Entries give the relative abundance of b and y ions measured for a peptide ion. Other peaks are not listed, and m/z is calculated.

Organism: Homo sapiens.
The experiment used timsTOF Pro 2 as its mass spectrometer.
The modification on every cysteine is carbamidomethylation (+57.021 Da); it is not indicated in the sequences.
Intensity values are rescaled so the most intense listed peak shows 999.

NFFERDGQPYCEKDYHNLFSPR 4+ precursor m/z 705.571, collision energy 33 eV
262.119[213] (b2)
310.182[414] (y5(2+))
359.204[776] (y3)
435.733[287] (y7(2+))
497.723[606] (b8(2+))
506.272[234] (y4)
517.264[340] (y8(2+))
538.230[999] (b4)
546.249[266] (b9(2+))
619.356[563] (y5)
694.331[500] (b5)
707.796[393] (b11(2+))
733.399[489] (y6)
783.362[850] (y12(2+))
809.358[606] (b6)
866.379[542] (b7)
870.458[234] (y7)
893.878[457] (b14(2+))
913.420[372] (y14(2+))
975.410[106] (b15(2+))
994.438[308] (b8)
1033.521[340] (y8)
1148.548[128] (y9)

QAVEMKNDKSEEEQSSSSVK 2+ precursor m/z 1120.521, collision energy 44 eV
428.214[930] (b4)
559.254[879] (b5)
722.368[413] (y7)
916.419[482] (b8)
1109.496[999] (y10)
1196.528[190] (y11)
1646.733[672] (b14)

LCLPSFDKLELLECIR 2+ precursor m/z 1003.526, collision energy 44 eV
274.122[700] (b2)
387.206[700] (b3)
577.276[482] (y4)
690.360[643] (y5)
803.444[264] (y6)
932.487[999] (y7)
1045.571[115] (y8)
1173.666[390] (y9)
1288.693[264] (y10)
1522.793[241] (y12)
1619.846[126] (y13)

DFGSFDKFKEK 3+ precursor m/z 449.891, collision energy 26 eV
276.155[85] (y2)
276.163[432] (y4(2+))
340.211[745] (y5(2+))
397.724[229] (y6(2+))
404.250[347] (y3)
407.156[398] (b4)
471.258[491] (y7(2+))
514.774[999] (y8(2+))
543.285[898] (y9(2+))
551.319[880] (y4)
554.225[288] (b5)
679.414[449] (y5)
794.441[93] (y6)
941.509[356] (y7)
1028.541[195] (y8)

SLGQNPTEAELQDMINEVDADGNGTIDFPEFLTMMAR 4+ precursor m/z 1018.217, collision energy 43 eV
500.246[632] (b5)
508.237[147] (y4)
548.270[735] (y9(2+))
609.285[705] (y5)
621.804[617] (y10(2+))
698.347[397] (b7)
722.369[514] (y6)
735.860[220] (y12(2+))
827.389[470] (b8)
869.437[147] (y7)
898.427[397] (b9)
1027.469[661] (b10)
1095.533[999] (y9)
1140.553[323] (b11)
1242.601[338] (y10)
1357.628[867] (y11)
1383.639[823] (b13)
1470.712[602] (y12)
1627.763[191] (b15)

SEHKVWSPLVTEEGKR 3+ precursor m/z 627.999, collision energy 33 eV
354.141[230] (b3)
360.188[599] (y6(2+))
360.235[182] (y3)
409.722[390] (y7(2+))
427.711[353] (b7(2+))
476.238[903] (b8(2+))
482.236[353] (b4)
489.278[379] (y4)
514.790[331] (y9(2+))
532.780[716] (b9(2+))
558.306[256] (y10(2+))
581.304[251] (b5)
582.314[123] (b10(2+))
618.321[588] (y5)
632.838[118] (b11(2+))
651.346[470] (y11(2+))
700.880[267] (y12(2+))
719.368[999] (y6)
767.383[192] (b6)
818.437[898] (y7)
854.416[134] (b7)
854.439[118] (b15(2+))
931.521[294] (y8)
1028.573[272] (y9)
1115.605[128] (y10)
1163.621[144] (b10)
1264.668[171] (b11)
1301.685[144] (y11)

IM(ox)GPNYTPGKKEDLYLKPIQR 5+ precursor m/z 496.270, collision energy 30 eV
257.161[410] (y4(2+))
303.178[116] (y2)
318.148[252] (b3)
377.750[799] (y6(2+))
416.262[694] (y3)
513.314[999] (y4)
529.244[400] (b5)
602.313[221] (b11(2+))
641.409[683] (y5)
701.906[683] (y11(2+))
754.493[505] (y6)
1030.641[105] (y8)

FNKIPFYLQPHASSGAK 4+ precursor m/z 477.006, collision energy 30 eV
329.169[528] (y7(2+))
449.235[115] (y5)
503.298[494] (b4)
657.331[138] (y7)
754.384[999] (y8)
1158.590[379] (y11)

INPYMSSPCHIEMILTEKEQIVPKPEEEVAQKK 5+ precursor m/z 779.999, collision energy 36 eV
228.134[773] (b2)
488.250[392] (b4)
529.280[963] (y9(2+))
573.372[404] (y5)
593.327[274] (y10(2+))
619.291[119] (b5)
641.854[619] (y11(2+))
691.388[999] (y12(2+))
702.414[678] (y6)
780.836[547] (b13(2+))
831.457[119] (y7)
876.481[274] (y15(2+))
960.500[559] (y8)
1055.573[690] (y18(2+))
1057.552[559] (y9)
1112.115[131] (y19(2+))
1168.657[630] (y20(2+))
1234.177[119] (y21(2+))
1282.700[131] (y11)
1298.699[119] (y22(2+))
1381.769[559] (y12)

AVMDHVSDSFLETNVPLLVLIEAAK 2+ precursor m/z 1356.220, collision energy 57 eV
289.187[626] (y3)
531.314[986] (y5)
554.239[533] (b5)
644.398[373] (y6)
653.308[573] (b6)
743.466[999] (y7)
855.367[133] (b8)
942.399[706] (b9)
1066.687[759] (y10)
1089.467[493] (b10)
1165.755[280] (y11)
1279.798[906] (y12)
1331.594[893] (b12)
1380.846[573] (y13)
1509.889[133] (y14)
1622.973[160] (y15)
1645.753[293] (b15)

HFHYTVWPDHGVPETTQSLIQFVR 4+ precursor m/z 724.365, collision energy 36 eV
285.135[239] (b2)
343.656[380] (b5(2+))
393.190[380] (b6(2+))
421.256[645] (y3)
422.194[380] (b3)
486.230[407] (b7(2+))
534.756[292] (b8(2+))
549.314[813] (y4)
662.398[937] (y5)
686.305[106] (b5)
689.310[716] (b11(2+))
738.844[999] (b12(2+))
775.482[601] (y6)
785.373[398] (b6)
851.892[212] (b14(2+))
862.515[248] (y7)
902.416[88] (b15(2+))
952.939[221] (b16(2+))
971.452[195] (b7)
990.573[601] (y8)
1060.485[407] (b18(2+))
1091.621[88] (y9)
1117.027[769] (b19(2+))
1173.569[221] (b20(2+))
1183.532[274] (b9)
1476.681[88] (b12)